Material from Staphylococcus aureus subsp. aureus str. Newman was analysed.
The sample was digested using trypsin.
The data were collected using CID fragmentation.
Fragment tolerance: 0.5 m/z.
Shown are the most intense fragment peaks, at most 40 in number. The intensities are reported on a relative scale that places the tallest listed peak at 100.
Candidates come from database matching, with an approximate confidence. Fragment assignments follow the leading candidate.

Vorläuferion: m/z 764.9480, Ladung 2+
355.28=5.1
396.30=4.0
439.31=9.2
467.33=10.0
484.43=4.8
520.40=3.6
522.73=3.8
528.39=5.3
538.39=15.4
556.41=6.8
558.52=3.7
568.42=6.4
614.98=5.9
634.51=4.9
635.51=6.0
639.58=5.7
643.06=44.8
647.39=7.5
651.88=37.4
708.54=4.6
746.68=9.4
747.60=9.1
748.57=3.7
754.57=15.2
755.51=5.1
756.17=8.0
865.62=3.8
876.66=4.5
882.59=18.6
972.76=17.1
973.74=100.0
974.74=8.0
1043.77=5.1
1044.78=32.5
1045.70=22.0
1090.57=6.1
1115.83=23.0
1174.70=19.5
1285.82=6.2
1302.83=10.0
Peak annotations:
748.57  y6
973.74  y8
1044.78  y9
1115.83  y10
558.52  y10++
614.98  y11++
1285.82  y12
556.41  b7
634.51  y12-H2O++
396.30  b5-H2O
467.33  b6-H2O
538.39  b7-H2O
528.39  a7
756.17  parent-H2O++
974.74  y8 isotope
1045.70  y9 isotope
ID: SGVGLAAPQINISK(+8.01)R(+10.01), very high
Modified residues: a heavy SILAC label on K14 and a heavy SILAC label on R15
Formula: C53[13C]12H115N15[15N]6O20
Calculated mass: 1527.8852 Da
Explained intensity: 50%
Backbone bonds with an ion: 6 of 14
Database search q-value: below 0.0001
Precursor neutral mass: 1527.881 Da